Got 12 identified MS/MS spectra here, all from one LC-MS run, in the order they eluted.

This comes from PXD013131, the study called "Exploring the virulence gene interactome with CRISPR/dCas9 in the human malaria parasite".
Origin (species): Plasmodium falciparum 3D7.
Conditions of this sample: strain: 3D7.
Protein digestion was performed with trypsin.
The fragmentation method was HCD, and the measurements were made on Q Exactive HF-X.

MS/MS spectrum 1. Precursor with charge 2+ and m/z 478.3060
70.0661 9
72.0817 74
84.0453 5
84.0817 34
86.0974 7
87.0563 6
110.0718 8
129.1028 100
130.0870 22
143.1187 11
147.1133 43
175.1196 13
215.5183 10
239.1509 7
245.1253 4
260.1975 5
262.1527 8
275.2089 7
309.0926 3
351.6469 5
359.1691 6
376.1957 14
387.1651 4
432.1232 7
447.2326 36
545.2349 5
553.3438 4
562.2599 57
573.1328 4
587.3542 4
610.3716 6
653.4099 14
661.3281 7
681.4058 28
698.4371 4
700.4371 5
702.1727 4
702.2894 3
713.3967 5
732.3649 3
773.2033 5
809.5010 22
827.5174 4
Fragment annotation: 70.0661 = immonium P; 72.0817 = immonium V; 84.0817 = immonium K-NH3; 86.0974 = immonium L/I; 129.1028 = y_1-H2O+; 130.0870 = y_1-NH3+; 147.1133 = y_1+; 239.1509 = b_2-NH3+; 275.2089 = y_2+; 553.3438 = b_5+; 587.3542 = y_6+; 610.3716 = b_6+; 653.4099 = a_7+; 681.4058 = b_7+; 700.4371 = y_7+; 809.5010 = b_8+
Ranked matches: {"VRLPSGAKK": "99%"}
Mods: none
Theoretical neutral mass: 954.5974 Da
Neutral mass: 954.597 Da
Stretches of unproven order: V1-R2, P4-S5

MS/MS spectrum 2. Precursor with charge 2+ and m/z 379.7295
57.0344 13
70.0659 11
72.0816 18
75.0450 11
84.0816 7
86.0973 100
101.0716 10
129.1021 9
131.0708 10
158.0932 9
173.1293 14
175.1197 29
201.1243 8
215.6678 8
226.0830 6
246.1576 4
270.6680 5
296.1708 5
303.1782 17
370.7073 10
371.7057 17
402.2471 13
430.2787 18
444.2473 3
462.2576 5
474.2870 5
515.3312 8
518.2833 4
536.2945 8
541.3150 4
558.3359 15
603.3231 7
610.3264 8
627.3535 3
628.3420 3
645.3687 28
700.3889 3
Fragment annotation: 86.0973 = immonium L/I; 101.0716 = immonium Q; 158.0932 = y_1-NH3+; 173.1293 = a_2+; 175.1197 = y_1+; 201.1243 = b_2+; 246.1576 = y_2+; 430.2787 = y_4+; 541.3150 = y_5-NH3+; 558.3359 = y_5+; 627.3535 = y_6-H2O+; 628.3420 = y_6-NH3+; 645.3687 = y_6+
Ranked matches: {"ISQALAR": "99%"}
Mods: none
Theoretical neutral mass: 757.4446 Da
Neutral mass: 757.444 Da
Stretches of unproven order: A4-L5

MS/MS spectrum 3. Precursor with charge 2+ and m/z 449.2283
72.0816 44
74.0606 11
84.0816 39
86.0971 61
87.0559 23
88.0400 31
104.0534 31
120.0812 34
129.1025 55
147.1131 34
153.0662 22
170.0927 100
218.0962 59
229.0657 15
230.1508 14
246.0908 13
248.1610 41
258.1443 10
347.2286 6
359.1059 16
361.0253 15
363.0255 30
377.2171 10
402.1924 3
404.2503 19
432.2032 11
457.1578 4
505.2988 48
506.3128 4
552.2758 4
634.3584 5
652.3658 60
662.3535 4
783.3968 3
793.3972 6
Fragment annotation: 72.0816 = immonium V; 74.0606 = immonium T; 84.0816 = immonium K-NH3; 87.0559 = a_1+; 104.0534 = immonium M; 120.0812 = immonium F; 129.1025 = y_1-H2O+; 147.1131 = y_1+; 218.0962 = a_2+; 229.0657 = b_2-NH3+; 230.1508 = y_2-H2O+; 246.0908 = b_2+; 248.1610 = y_2+; 258.1443 = int. TGV; 347.2286 = y_3+; 404.2503 = y_4+; 505.2988 = y_5+; 634.3584 = y_6-H2O+; 652.3658 = y_6+
Ranked matches: {"NMFTGVTK": "99%"}
Mods: none
Theoretical neutral mass: 896.4426 Da
Neutral mass: 896.442 Da
Stretches of unproven order: N1-M2

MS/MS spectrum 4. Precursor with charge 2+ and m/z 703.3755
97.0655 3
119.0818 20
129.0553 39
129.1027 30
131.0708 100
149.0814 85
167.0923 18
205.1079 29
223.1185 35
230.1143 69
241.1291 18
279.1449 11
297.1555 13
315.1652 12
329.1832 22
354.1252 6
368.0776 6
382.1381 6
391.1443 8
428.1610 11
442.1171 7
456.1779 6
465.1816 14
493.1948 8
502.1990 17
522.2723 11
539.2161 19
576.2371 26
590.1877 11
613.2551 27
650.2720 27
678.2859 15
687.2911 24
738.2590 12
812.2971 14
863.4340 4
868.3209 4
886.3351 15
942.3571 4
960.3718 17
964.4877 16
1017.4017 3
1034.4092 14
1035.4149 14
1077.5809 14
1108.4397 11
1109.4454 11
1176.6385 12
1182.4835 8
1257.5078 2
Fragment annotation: 129.1027 = y_1-H2O+; 230.1143 = b_2+; 329.1832 = b_3+; 522.2723 = y_4+; 863.4340 = y_7+; 964.4877 = y_8+; 1077.5809 = y_9+; 1176.6385 = y_10+
Ranked matches: {"TQVLTQNVNFNK": "90%"}
Mods: none
Theoretical neutral mass: 1404.7361 Da
Neutral mass: 1404.736 Da
Stretches of unproven order: T1-Q2, Q6-V8, N9-K12

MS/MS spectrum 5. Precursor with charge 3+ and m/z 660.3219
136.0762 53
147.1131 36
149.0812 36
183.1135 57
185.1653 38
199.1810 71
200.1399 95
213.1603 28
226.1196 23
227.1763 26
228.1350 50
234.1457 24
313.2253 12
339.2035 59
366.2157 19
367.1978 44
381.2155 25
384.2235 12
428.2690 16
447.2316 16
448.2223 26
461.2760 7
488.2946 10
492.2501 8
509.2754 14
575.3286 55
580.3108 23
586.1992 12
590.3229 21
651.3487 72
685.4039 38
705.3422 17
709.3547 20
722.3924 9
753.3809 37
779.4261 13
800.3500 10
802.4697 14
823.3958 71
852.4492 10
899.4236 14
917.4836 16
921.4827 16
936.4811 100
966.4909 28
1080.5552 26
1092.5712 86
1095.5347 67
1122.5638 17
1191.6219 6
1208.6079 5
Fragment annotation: 136.0762 = immonium Y; 147.1131 = y_1+; 226.1196 = b_2-H2O+; 488.2946 = y_4+; 575.3286 = y_5+; 800.3500 = b_6+; 899.4236 = b_7+; 917.4836 = y_8+; 1080.5552 = y_9+
Ranked matches: {"DKTYEYVYDNLSANRK": "90%"}
Mods: none
Theoretical neutral mass: 1977.9432 Da
Neutral mass: 1977.944 Da
Stretches of unproven order: D1-Y6, D9-L11, A13-R15

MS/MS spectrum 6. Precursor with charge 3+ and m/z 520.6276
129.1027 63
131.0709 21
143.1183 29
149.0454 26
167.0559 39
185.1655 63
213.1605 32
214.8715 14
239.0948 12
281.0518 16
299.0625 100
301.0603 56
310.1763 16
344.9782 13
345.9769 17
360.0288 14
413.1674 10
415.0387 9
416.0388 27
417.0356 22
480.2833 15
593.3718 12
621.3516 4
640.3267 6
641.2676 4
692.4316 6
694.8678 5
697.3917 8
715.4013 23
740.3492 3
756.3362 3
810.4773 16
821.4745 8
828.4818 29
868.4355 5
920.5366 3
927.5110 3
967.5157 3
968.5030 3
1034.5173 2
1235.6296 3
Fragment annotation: 129.1027 = y_1-H2O+; 310.1763 = y_2+; 480.2833 = y_4+; 593.3718 = y_5+; 640.3267 = b_6+; 692.4316 = y_6+; 821.4745 = y_7+; 868.4355 = b_8+; 920.5366 = y_8+; 967.5157 = b_9+; 1235.6296 = y_11+
Ranked matches: {"VKPGEEVEVLGIYK": "90%"}
Mods: none
Theoretical neutral mass: 1558.8607 Da
Neutral mass: 1558.861 Da
Stretches of unproven order: V1-P3, G4-E6, G11-I12, Y13-K14

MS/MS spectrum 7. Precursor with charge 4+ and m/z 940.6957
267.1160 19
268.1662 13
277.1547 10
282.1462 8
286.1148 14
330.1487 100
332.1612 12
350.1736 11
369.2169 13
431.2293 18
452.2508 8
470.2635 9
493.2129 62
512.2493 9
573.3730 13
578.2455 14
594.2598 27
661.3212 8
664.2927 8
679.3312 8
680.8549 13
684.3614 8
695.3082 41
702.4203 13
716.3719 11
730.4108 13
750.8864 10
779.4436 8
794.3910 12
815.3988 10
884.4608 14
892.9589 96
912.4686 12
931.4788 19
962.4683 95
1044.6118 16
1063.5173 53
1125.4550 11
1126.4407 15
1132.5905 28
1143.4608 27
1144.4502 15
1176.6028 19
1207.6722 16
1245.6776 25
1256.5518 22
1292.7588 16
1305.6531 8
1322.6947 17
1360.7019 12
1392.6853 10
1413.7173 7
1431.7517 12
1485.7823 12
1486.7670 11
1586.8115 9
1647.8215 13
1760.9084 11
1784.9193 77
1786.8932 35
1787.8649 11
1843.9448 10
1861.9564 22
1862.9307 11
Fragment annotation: 268.1662 = int. GIP; 277.1547 = b_2+; 286.1148 = int. NNG; 369.2169 = int. GIPT; 573.3730 = y_5+; 578.2455 = int. PTTYD; 664.2927 = b_6+; 702.4203 = y_6+; 884.4608 = y_15-NH3++; 892.9589 = y_15++; 1044.6118 = y_9+; 1125.4550 = b_10-H2O+; 1126.4407 = b_10-NH3+; 1143.4608 = b_10+; 1207.6722 = y_10+; 1256.5518 = b_11+; 1305.6531 = y_11-NH3+; 1322.6947 = y_11+; 1485.7823 = y_12+; 1586.8115 = y_13+; 1784.9193 = y_15+
Ranked matches: {"YIDGNTYDSNIYSANNGIPTTYDYTQIEGQLKK": "90%"}
Mods: none
Theoretical neutral mass: 3758.7588 Da
Neutral mass: 3758.754 Da
Stretches of unproven order: Y1-I2, D3-T6, Y7-N10, Y12-I18, P19-T20, T25-I27, G29-K33

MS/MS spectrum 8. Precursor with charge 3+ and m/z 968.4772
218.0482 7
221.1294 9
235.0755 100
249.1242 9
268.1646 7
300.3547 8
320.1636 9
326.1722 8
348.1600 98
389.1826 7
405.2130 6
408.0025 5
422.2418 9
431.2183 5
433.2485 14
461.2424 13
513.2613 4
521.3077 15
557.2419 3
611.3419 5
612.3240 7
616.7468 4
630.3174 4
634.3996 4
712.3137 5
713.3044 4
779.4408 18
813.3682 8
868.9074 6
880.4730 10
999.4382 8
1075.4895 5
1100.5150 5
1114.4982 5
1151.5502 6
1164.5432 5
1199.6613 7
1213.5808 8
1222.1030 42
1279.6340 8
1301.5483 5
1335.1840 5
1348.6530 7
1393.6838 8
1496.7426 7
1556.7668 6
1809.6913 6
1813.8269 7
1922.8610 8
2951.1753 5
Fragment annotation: 235.0755 = b_2+; 320.1636 = a_3+; 348.1600 = b_3+; 405.2130 = y_3-NH3+; 422.2418 = y_3+; 433.2485 = a_4+; 461.2424 = b_4+; 521.3077 = y_4+; 634.3996 = y_5+; 1151.5502 = y_10+; 1164.5432 = y_20-H2O++; 1213.5808 = y_21-NH3++; 1222.1030 = y_21++; 1279.6340 = y_11+; 1335.1840 = y_23++; 1393.6838 = y_12+; 1556.7668 = y_13+; 1813.8269 = y_15+
Ranked matches: {"SM(ox)IIPFNATVEQYNKDDESAIVQFK": "90%"}
Mods: oxidation on M2
Theoretical neutral mass: 2902.4059 Da
Neutral mass: 2902.410 Da
Stretches of unproven order: S1-M2, P5-V10, E11-Q12, D16-A20, Q23-K25

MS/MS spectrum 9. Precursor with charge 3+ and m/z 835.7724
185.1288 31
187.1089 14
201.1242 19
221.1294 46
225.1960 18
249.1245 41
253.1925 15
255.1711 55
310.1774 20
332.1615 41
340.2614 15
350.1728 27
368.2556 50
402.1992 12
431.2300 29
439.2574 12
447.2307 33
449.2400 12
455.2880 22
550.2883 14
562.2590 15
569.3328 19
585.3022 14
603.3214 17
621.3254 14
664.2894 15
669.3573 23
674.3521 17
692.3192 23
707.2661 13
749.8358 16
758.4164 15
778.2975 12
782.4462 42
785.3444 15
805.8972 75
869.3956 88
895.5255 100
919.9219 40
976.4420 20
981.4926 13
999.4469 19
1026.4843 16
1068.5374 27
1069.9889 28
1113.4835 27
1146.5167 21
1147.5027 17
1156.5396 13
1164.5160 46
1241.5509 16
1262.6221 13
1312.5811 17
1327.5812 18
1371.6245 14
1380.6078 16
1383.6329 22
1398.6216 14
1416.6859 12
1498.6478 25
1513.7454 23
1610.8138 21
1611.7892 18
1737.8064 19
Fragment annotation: 221.1294 = b_4++; 310.1774 = y_2+; 439.2574 = b_8-H2O++; 455.2880 = int. LDLL; 669.3573 = b_6+; 782.4462 = b_7+; 805.8972 = y_13++; 895.5255 = b_8+; 981.4926 = y_7+; 1068.5374 = y_8+; 1416.6859 = y_11+; 1513.7454 = y_12+; 1610.8138 = y_13+
Ranked matches: {"KTNPLDLLPPSNFSLDEWKYK": "90%"}
Mods: none
Theoretical neutral mass: 2504.2951 Da
Neutral mass: 2504.295 Da
Stretches of unproven order: K1-P4, L5-D6, S11-F13, L15-K19, Y20-K21

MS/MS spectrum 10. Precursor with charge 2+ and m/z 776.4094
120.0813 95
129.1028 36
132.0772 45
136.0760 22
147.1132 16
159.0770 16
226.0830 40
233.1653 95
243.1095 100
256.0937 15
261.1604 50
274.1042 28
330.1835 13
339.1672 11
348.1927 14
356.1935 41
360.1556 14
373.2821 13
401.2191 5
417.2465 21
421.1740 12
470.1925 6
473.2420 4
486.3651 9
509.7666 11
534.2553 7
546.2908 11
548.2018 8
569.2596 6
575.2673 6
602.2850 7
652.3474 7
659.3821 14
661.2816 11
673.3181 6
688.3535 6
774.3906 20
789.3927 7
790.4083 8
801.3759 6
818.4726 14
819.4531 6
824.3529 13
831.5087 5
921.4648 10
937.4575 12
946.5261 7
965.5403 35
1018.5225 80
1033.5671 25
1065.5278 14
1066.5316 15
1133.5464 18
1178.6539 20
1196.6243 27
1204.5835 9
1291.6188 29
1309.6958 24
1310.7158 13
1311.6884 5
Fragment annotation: 129.1028 = y_1-H2O+; 136.0760 = immonium Y; 147.1132 = y_1+; 226.0830 = b_2-NH3+; 243.1095 = b_2+; 339.1672 = b_3-NH3+; 356.1935 = b_3+; 373.2821 = y_3+; 486.3651 = y_4+; 831.5087 = y_7+; 946.5261 = y_8+; 1033.5671 = y_9+; 1196.6243 = y_10+
Ranked matches: {"NQLYSDMDVIILK": "99%"}
Mods: none
Theoretical neutral mass: 1550.8014 Da
Neutral mass: 1550.804 Da
Stretches of unproven order: N1-Q2, M7-V9

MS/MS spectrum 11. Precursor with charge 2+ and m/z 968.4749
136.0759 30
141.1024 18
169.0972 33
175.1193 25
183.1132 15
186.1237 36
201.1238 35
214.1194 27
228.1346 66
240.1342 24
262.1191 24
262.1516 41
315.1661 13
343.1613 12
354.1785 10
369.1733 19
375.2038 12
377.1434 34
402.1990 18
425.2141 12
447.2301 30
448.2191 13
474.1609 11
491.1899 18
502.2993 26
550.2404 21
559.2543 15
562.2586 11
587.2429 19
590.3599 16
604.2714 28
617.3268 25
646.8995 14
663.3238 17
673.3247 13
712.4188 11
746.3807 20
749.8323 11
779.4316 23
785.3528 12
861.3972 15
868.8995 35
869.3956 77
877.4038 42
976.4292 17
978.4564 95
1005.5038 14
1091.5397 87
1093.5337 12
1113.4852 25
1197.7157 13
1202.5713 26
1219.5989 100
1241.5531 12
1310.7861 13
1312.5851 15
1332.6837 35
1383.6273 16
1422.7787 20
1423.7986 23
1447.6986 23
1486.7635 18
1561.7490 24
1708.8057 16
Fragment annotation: 175.1193 = y_1+; 228.1346 = b_2+; 262.1191 = int. NF; 343.1613 = int. NDI; 375.2038 = b_3+; 377.1434 = int. FND; 491.1899 = int. NFND; 502.2993 = y_4+; 587.2429 = b_5-NH3+; 604.2714 = b_5+; 617.3268 = y_5+; 877.4038 = y_7+; 978.4564 = y_8+; 1091.5397 = y_9+; 1202.5713 = y_10-NH3+; 1219.5989 = y_10+; 1332.6837 = y_11+; 1447.6986 = y_12+; 1561.7490 = y_13+; 1708.8057 = y_14+
Ranked matches: {"INFNDIQLTMEDEVVR": "99%"}
Mods: none
Theoretical neutral mass: 1934.9408 Da
Neutral mass: 1934.935 Da
Stretches of unproven order: I1-N2, M10-E11, E13-V15

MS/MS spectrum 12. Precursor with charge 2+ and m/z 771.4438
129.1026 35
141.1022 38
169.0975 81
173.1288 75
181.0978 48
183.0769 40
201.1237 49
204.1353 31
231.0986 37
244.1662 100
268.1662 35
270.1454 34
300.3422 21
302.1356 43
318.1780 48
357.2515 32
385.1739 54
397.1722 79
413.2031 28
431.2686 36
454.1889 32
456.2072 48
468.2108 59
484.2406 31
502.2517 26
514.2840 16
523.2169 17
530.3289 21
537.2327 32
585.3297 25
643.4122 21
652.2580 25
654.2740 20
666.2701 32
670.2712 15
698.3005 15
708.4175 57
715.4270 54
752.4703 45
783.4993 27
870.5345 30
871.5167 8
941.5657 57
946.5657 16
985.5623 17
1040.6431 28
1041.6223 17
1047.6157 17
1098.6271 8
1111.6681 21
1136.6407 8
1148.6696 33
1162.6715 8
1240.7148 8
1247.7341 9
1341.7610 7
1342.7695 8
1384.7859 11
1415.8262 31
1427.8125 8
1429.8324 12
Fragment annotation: 129.1026 = y_1-H2O+; 173.1288 = a_2+; 201.1237 = b_2+; 244.1662 = y_2+; 302.1356 = int. TEA; 357.2515 = y_3+; 413.2031 = b_4-H2O+; 484.2406 = b_5-H2O+; 502.2517 = b_5+; 783.4993 = y_7+; 870.5345 = y_8+; 941.5657 = y_9+; 1040.6431 = y_10+; 1111.6681 = y_11+; 1240.7148 = y_12+; 1341.7610 = y_13+; 1342.7695 = y_13+ 13C
Ranked matches: {"SITEAVASALEIIPK": "99%"}
Mods: none
Theoretical neutral mass: 1540.8712 Da
Neutral mass: 1540.873 Da
Stretches of unproven order: S1-I2, A9-I12, P14-K15